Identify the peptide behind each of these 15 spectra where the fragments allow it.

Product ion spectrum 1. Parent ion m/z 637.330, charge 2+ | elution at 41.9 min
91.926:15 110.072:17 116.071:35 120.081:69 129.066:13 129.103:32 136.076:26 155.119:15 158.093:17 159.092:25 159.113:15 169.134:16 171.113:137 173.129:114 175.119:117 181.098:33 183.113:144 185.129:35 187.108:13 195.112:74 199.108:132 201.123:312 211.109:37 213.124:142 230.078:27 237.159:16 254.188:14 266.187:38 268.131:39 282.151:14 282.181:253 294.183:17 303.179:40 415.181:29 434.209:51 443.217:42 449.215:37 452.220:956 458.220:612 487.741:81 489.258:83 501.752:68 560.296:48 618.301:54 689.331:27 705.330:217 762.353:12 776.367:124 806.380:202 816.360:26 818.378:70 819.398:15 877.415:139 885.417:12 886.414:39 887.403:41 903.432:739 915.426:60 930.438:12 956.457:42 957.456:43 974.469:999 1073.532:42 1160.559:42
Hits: {"SVLAAC[Carbamidomethyl]SKYFK": "fair, 75%"}
Precursor neutral mass: 1272.645 Da
Peak labels: 120.081 imm F, 129.103 y1-H2O+, 136.076 imm Y, 159.113 a2+, 185.129 internal LA, 187.108 b2+, 282.181 b3-H2O+, 294.183 y2+, 443.217 y7-H2O++, 452.220 y7++, 487.741 y8++, 689.331 b7+, 885.417 y7-H2O+, 886.414 y7-NH3+, 903.432 y7+, 956.457 y8-H2O+, 957.456 y8-NH3+, 974.469 y8+

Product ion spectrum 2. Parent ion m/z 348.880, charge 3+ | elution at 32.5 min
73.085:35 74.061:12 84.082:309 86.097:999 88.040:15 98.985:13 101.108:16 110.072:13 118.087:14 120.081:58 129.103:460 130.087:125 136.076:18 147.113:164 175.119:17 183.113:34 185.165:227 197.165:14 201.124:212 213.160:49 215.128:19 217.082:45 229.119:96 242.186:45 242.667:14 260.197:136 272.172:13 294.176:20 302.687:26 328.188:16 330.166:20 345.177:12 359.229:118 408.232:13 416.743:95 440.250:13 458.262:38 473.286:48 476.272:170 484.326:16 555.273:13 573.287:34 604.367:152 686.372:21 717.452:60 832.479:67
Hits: {"VIDLKSELK": "firm, 99%"}
Modified residues: none; Bond coverage: 7 of 8; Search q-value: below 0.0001; Protein match: SAFB-like transcription modulator (SLTM, Q9NWH9); Precursor neutral mass: 1043.618 Da
Peak labels: 74.061 y1++, 84.082 imm K-NH3, 86.097 imm L/I, 88.040 imm D, 101.108 imm K, 129.103 y1-H2O+, 130.087 y1-NH3+, 147.113 y1+, 185.165 a2+, 201.124 internal ID-CO, 213.160 b2+, 217.082 internal SE, 229.119 internal ID, 242.186 y2-H2O+, 260.197 y2+, 294.176 y5-NH3++, 302.687 y5++, 328.188 b3+, 330.166 internal SEL, 345.177 internal KSE, 359.229 y6++, 408.232 y7-NH3++, 416.743 y7++, 458.262 y4-H2O+, 473.286 y8++, 476.272 y4+, 604.367 y5+, 717.452 y6+, 832.479 y7+

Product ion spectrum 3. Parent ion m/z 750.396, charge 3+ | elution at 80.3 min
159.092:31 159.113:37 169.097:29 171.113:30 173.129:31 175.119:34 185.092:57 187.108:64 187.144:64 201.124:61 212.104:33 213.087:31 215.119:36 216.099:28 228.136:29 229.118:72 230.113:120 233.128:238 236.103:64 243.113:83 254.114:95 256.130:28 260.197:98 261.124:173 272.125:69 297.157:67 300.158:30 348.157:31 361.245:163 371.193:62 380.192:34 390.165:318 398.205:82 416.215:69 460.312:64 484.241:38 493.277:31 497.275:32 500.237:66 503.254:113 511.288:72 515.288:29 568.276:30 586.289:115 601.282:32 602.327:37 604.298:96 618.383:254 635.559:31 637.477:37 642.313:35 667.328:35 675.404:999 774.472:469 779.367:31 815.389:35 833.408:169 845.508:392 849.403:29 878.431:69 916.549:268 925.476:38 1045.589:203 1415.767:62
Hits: {"ADIVM[Oxidation]TQTPSSVSAAVGGTVTIK": "good, 90%"}
Modified residues: oxidation on M5; Bond coverage: 9 of 22; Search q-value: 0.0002; Precursor neutral mass: 2248.166 Da
Peak labels: 159.113 internal SV-CO, 169.097 internal SV-H2O, 171.113 internal AV, 173.129 internal TV-CO, 185.092 internal PS, 187.108 internal SV, 201.124 internal TV, 212.104 internal TQ-H2O, 216.099 internal GGT, 228.136 internal AVG, 229.118 internal DI, 230.113 internal TQ, 254.114 internal PSS-H2O, 260.197 y2+, 272.125 internal PSS, 300.158 b3+, 348.157 internal VM[Oxidation]T, 361.245 y3+, 371.193 internal PSSV, 460.312 y4+, 618.383 y6+, 675.404 y7+, 774.472 y8+, 845.508 y9+, 916.549 y10+

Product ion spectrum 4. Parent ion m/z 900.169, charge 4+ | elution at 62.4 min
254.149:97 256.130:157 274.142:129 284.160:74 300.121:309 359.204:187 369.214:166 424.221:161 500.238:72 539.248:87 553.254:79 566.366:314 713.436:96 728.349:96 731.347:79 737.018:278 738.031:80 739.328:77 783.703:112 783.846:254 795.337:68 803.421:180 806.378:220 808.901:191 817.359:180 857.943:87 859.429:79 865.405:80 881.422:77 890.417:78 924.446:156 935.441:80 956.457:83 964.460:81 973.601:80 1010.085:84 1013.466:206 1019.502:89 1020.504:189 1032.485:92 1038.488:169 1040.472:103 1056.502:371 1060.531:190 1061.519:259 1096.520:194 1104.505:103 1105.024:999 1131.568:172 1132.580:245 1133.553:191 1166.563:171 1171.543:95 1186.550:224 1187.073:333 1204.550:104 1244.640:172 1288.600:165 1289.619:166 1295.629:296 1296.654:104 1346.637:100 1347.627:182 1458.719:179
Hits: {"SVSLTC[Carbamidomethyl]M[Oxidation]INGFYPSDISVEWEKNGKAEDNYK": "good, 90%"}
Modified residues: carbamidomethylation on C6 and oxidation on M7; Bond coverage: 12 of 30; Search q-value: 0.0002; Precursor neutral mass: 3596.647 Da
Peak labels: 256.130 b3-H2O+, 274.142 b3+, 300.121 internal PSD, 369.214 b4-H2O+, 424.221 y3+, 500.238 internal PSDIS, 539.248 y4+, 737.018 y19+++, 739.328 y6+, 795.337 b7+, 890.417 b8-H2O+, 924.446 y8+, 1038.488 y9+, 1056.502 y18++, 1096.520 y19-NH3++, 1105.024 y19++, 1186.550 y20++, 1288.600 y22++, 1295.629 y11+

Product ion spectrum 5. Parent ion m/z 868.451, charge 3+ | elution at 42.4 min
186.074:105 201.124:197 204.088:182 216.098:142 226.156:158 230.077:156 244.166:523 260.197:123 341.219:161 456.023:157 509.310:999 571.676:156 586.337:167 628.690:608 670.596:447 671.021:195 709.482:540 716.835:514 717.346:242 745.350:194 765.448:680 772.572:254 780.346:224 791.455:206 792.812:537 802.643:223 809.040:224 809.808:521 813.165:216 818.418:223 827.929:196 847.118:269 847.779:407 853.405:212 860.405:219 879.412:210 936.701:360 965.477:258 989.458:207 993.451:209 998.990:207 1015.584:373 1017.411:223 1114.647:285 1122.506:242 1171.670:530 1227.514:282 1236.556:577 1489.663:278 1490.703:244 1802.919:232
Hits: {"KTKLESLSQVGPVNENVM[Oxidation]EEDLK": "good, 90%"}
Modified residues: oxidation on M18; Bond coverage: 9 of 22; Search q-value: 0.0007; Protein match: Zinc finger protein 638 (ZNF638, Q14966); Precursor neutral mass: 2602.331 Da
Peak labels: 260.197 y2+, 341.219 b3-NH3+, 586.337 b11++, 716.835 y12++, 745.350 y13++, 780.346 y6+, 847.118 precursor-CH4SO+++, 879.412 y7+, 993.451 y8+, 1015.584 b9+, 1114.647 b10+, 1122.506 y9+, 1171.670 b11+, 1236.556 y10+, 1489.663 y13+

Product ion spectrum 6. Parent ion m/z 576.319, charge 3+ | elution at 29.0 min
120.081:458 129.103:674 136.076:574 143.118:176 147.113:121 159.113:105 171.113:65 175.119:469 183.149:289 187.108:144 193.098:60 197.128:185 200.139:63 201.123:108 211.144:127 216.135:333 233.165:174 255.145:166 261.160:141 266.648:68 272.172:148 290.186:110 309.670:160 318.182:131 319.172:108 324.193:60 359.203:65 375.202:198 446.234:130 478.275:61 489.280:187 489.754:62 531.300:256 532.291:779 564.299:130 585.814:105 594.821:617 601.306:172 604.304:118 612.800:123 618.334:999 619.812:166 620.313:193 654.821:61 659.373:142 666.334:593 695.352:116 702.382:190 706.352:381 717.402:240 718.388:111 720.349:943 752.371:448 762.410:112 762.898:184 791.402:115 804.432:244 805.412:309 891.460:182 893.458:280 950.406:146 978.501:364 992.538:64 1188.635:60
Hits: {"[Gln->pyro-Glu]-QLVSKPLSSSVSNNKR": "firm, 99%"}
Modified residues: cyclisation to pyroglutamate on the N-terminus; Bond coverage: 9 of 15; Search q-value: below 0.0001; Protein match: YTH domain-containing protein 1 (YTHDC1, Q96MU7); Precursor neutral mass: 1725.935 Da
Peak labels: 175.119 y1+, 197.128 a2+, 261.160 b5-H2O++, 309.670 y5++, 324.193 b3+, 359.203 y6++, 446.234 y8++, 489.754 y9++, 531.300 y4+, 585.814 y11-H2O++, 594.821 y11++, 601.306 y5-NH3+, 618.334 y5+, 702.382 y13++, 717.402 y6+, 804.432 y7+, 891.460 y8+, 978.501 y9+, 992.538 b10-H2O+, 1188.635 y11+

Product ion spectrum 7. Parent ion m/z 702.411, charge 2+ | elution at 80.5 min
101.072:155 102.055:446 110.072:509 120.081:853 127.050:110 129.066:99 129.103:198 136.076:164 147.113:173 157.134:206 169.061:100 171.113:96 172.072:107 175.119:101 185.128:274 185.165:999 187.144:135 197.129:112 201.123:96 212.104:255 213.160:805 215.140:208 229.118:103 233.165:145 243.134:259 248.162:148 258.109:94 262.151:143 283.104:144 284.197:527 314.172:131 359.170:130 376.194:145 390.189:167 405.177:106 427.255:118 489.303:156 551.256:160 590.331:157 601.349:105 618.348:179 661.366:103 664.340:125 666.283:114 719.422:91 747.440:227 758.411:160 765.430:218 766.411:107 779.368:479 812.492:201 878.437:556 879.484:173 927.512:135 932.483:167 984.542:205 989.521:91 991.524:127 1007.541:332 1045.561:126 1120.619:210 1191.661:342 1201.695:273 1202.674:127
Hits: {"VLALELFEQITK": "firm, 99%"}
Modified residues: none; Bond coverage: 7 of 11; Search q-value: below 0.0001; Protein match: Interferon-induced, double-stranded RNA-activated protein kinase (EIF2AK2, P19525); Precursor neutral mass: 1402.807 Da
Peak labels: 101.072 imm Q, 102.055 imm E, 120.081 imm F, 129.103 y1-H2O+, 147.113 y1+, 185.165 a2+, 213.160 b2+, 248.162 y2+, 284.197 b3+, 314.172 internal ALE, 405.177 internal FEQ, 427.255 internal LALE, 489.303 y4+, 618.348 y5+, 1007.541 y8+, 1120.619 y9+, 1191.661 y10+

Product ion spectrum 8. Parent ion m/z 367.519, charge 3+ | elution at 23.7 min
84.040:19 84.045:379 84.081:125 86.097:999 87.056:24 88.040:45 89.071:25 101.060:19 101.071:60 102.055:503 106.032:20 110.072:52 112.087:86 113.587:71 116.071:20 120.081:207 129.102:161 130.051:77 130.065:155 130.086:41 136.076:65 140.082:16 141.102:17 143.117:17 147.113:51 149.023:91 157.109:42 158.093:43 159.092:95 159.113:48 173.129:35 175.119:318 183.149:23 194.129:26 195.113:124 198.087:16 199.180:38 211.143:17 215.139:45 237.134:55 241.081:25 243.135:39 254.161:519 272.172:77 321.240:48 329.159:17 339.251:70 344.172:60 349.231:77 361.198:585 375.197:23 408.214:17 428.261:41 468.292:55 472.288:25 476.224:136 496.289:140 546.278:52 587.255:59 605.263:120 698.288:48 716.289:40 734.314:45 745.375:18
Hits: {"RPLEEDWR": "firm, 99%"}
Modified residues: none; Bond coverage: 6 of 7; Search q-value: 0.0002; Protein match: RNA-binding protein 12B (RBM12B, Q8IXT5); Precursor neutral mass: 1099.535 Da
Peak labels: 84.045 imm E-H2O, 86.097 imm L/I, 88.040 imm D, 102.055 imm E, 112.087 imm R-NH3, 157.109 y1-H2O+, 158.093 y1-NH3+, 159.092 imm W, 175.119 y1+, 183.149 internal PL-CO, 211.143 internal PL, 215.139 internal LE-CO, 237.134 b2-NH3+, 243.135 internal LE, 254.161 b2+, 339.251 a3+, 344.172 y2-NH3+, 349.231 b3-H2O+, 361.198 y2+, 468.292 a4+, 476.224 y3+, 496.289 b4+, 587.255 y4-H2O+, 605.263 y4+, 716.289 y5-H2O+, 734.314 y5+

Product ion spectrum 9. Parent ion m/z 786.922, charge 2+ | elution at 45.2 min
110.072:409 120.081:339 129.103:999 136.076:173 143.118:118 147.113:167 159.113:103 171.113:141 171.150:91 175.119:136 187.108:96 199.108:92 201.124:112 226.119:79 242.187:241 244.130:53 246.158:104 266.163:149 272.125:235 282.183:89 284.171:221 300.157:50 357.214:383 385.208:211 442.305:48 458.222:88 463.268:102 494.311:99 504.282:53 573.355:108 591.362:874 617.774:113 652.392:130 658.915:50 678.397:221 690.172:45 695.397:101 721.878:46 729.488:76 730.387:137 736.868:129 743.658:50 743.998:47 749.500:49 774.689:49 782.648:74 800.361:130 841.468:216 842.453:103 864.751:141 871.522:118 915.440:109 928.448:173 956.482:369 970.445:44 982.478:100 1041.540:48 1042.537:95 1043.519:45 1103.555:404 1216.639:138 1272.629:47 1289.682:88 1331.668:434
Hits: {"LKDLFDYSPPLHK": "firm, 99%"}
Modified residues: none; Bond coverage: 11 of 12; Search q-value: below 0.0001; Protein match: Bcl-2-associated transcription factor 1 (BCLAF1, Q9NYF8); Precursor neutral mass: 1571.829 Da
Peak labels: 110.072 imm H, 120.081 imm F, 129.103 y1-H2O+, 136.076 imm Y, 147.113 y1+, 242.187 b2+, 244.130 internal KD, 266.163 y2-H2O+, 284.171 y2+, 357.214 b3+, 494.311 y4+, 504.282 internal KDLF, 591.362 y5+, 678.397 y6+, 721.878 y12-NH3++, 730.387 y12++, 841.468 y7+, 956.482 y8+, 982.478 b8+, 1103.555 y9+, 1216.639 y10+, 1289.682 b11+, 1331.668 y11+

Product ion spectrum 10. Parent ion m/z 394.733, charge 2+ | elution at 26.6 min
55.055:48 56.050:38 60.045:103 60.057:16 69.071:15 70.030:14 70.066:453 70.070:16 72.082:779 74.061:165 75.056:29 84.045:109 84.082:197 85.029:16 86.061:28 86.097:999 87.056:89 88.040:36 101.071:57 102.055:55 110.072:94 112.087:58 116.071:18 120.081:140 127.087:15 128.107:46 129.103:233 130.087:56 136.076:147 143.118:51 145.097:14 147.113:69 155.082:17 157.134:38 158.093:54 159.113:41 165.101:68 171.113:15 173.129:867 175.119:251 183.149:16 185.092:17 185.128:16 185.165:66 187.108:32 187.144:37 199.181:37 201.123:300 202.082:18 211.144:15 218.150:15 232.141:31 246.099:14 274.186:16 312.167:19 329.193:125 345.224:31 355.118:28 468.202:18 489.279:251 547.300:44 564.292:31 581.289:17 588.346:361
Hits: {"SLVSNLR": "fair, 75%"}
Precursor neutral mass: 787.451 Da
Peak labels: 60.045 a1+, 72.082 imm V, 86.097 imm L/I, 87.056 imm N, 112.087 imm R-NH3, 158.093 y1-NH3+, 159.113 internal VS-CO, 173.129 a2+, 175.119 y1+, 187.108 internal VS, 201.123 b2+, 202.082 internal SN, 489.279 y4+, 588.346 y5+

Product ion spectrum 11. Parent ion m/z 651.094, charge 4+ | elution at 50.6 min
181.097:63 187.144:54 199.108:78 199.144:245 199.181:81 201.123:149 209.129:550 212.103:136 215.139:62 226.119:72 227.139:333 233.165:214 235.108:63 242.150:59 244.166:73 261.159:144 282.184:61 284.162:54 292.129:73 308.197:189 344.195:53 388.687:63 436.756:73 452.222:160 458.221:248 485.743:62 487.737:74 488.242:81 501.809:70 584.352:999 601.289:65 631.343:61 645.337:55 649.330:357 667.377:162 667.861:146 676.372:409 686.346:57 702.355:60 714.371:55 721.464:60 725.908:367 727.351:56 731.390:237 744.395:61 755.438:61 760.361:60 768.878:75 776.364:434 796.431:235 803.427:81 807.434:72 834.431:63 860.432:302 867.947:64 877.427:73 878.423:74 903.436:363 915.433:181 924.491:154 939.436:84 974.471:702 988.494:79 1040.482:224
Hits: {"KPKPNPNLLFSDVYQEM[Oxidation]PAQLR": "good, 90%"}
Modified residues: oxidation on M17; Bond coverage: 7 of 21; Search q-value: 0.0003; Protein match: 2-oxoisovalerate dehydrogenase subunit alpha, mitochondrial (BCKDHA, P12694); Precursor neutral mass: 2600.347 Da
Peak labels: 209.129 b2-NH3+, 436.756 b8-NH3++, 485.743 y8-H2O++, 501.809 b9++, 584.352 y5+, 667.861 b12-NH3++, 676.372 b12++, 725.908 b13++, 731.390 y6+, 796.431 y7-CH4SO+, 807.434 b14++, 860.432 y7+, 924.491 y8-CH4SO+, 988.494 y8+

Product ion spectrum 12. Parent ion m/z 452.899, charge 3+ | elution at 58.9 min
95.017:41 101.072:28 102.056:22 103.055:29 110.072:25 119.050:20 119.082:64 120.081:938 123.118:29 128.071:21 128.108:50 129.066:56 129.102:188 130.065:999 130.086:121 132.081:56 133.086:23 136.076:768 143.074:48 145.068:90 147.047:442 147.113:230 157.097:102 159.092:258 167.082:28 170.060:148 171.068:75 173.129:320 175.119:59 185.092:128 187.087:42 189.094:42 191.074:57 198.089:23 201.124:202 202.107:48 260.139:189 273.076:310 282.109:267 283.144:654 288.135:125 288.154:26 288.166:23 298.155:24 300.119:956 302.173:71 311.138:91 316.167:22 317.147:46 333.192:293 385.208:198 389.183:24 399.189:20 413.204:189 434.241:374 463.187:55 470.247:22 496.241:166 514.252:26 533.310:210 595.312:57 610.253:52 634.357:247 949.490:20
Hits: {"FYPSDITVTWK": "firm, 99%"}
Modified residues: none; Bond coverage: 8 of 10; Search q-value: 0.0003; Precursor neutral mass: 1355.675 Da
Peak labels: 120.081 imm F, 129.102 y1-H2O+, 130.086 y1-NH3+, 136.076 imm Y, 147.113 y1+, 157.097 internal PS-CO, 159.092 imm W, 167.082 internal PS-H2O, 173.129 internal TV-CO, 185.092 internal PS, 201.124 internal TV, 260.139 internal TW-CO, 282.109 internal PSD-H2O, 283.144 a2+, 288.135 internal TW, 300.119 internal PSD, 302.173 internal TVT, 311.138 b2+, 316.167 y2-NH3+, 333.192 y2+, 413.204 internal PSDI, 434.241 y3+, 463.187 internal YPSD, 514.252 internal PSDIT, 533.310 y4+, 610.253 b5+, 634.357 y5+, 949.490 y8+

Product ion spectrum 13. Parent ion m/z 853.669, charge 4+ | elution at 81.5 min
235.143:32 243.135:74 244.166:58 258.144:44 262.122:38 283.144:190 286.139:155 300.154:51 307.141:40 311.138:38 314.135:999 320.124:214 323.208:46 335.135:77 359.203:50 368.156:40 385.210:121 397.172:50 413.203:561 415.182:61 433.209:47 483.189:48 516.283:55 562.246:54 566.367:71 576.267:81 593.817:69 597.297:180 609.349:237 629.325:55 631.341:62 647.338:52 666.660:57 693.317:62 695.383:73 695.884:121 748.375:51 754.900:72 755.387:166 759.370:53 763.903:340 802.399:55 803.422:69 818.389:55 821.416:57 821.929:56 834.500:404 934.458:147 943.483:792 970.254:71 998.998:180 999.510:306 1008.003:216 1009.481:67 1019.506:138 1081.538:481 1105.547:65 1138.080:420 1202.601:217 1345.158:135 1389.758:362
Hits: {"[Acetyl]-AAEVYFGDLELFEPFDHPEESIPKPVHTR": "firm, 99%"}
Modified residues: acetylation on the N-terminus; Bond coverage: 14 of 28; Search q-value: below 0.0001; Protein match: Zinc finger CCHC domain-containing protein 8 (ZCCHC8, Q6NZY4); Precursor neutral mass: 3410.647 Da
Peak labels: 243.135 internal LE, 283.144 internal YF-CO, 286.139 a3+, 300.154 internal AEV, 311.138 internal YF, 314.135 b3+, 320.124 internal FGD, 323.208 internal PKP, 385.210 a4+, 413.203 b4+, 415.182 internal GDLE, 433.209 internal FGDL, 483.189 internal YFGD, 576.267 b5+, 609.349 y5+, 629.325 y16+++, 695.383 y12++, 695.884 y12++ 13C, 754.900 y13-H2O++, 763.903 y13++, 821.416 y14++, 834.500 y7+, 943.483 y16++, 998.998 y17-H2O++, 1008.003 y17++, 1081.538 y18++, 1138.080 y19++, 1202.601 y20++, 1345.158 y23++, 1389.758 y12+

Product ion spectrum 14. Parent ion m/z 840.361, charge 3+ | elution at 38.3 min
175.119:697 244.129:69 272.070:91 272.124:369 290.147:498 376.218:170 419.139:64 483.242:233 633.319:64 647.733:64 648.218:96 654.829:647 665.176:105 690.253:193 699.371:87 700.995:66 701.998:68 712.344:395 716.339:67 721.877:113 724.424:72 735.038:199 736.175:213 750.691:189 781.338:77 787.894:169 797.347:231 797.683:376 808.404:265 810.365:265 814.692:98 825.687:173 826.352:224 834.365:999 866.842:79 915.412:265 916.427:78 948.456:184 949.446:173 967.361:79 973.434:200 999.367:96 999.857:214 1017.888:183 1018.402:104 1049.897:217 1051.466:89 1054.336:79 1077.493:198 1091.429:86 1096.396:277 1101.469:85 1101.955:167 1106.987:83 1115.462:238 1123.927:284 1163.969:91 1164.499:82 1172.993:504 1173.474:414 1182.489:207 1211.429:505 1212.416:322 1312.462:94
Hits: {"EC[Carbamidomethyl]ERDYQDDTLELYNREDR": "good, 90%"}
Modified residues: carbamidomethylation on C2; Bond coverage: 9 of 18; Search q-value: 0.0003; Protein match: YLP motif-containing protein 1 (YLPM1, P49750); Precursor neutral mass: 2518.061 Da
Peak labels: 175.119 y1+, 272.070 b2-H2O+, 290.147 y2+, 483.242 y7++, 647.733 b10-H2O++, 648.218 b10-NH3++, 654.829 y10++, 690.253 b5+, 700.995 y16+++, 712.344 y11++, 797.347 y18+++, 797.683 y18+++ 13C, 834.365 precursor-H2O+++, 915.412 y14++, 948.456 y7-NH3+, 1077.493 y8-NH3+, 1096.396 b8+, 1106.987 y17-NH3++, 1115.462 b17++, 1163.969 b18-H2O++, 1172.993 b18++, 1211.429 b9+, 1312.462 b10+

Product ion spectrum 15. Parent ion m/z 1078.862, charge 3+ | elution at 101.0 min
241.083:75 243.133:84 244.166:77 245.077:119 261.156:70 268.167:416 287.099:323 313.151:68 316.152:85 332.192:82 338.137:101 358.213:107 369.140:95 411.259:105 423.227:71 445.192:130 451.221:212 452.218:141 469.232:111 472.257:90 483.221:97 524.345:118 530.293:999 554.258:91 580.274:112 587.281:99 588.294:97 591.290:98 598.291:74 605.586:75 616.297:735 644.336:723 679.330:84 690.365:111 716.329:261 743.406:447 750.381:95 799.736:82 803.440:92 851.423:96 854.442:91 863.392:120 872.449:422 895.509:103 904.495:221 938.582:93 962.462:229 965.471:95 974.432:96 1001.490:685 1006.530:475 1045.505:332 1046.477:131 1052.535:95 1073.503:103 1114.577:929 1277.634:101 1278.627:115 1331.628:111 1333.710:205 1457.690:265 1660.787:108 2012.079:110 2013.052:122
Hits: {"EEPLFPFNLDEFVTVDEVIEEVNPSQAK": "good, 90%"}
Modified residues: none; Bond coverage: 9 of 27; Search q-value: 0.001; Protein match: Zinc finger protein 638 (ZNF638, Q14966); Precursor neutral mass: 3233.564 Da
Peak labels: 241.083 b2-H2O+, 243.133 internal IE, 245.077 internal DE, 313.151 internal PSQ, 316.152 internal TVD, 338.137 b3-H2O+, 358.213 internal PLF, 445.192 internal TVDE, 451.221 b4-H2O+, 469.232 b4+, 472.257 internal PFNL, 530.293 y5+, 587.281 internal PFNLD, 598.291 b5-H2O+, 616.297 b5+, 644.336 y6+, 716.329 internal PFNLDE, 743.406 y7+, 854.442 y8-H2O+, 872.449 y8+, 1001.490 y9+, 1114.577 y10+, 1331.628 b11+, 1660.787 b14-H2O+

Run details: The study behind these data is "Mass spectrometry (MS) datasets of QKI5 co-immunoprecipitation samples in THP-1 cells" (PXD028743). The origin of the sample is Homo sapiens. Sample conditions: strain: THP-1; material: nuclear lysate; treatment: anti-QKI5 immunoprecipitation. Protease used: trypsin. Acquisition: HCD on Q Exactive.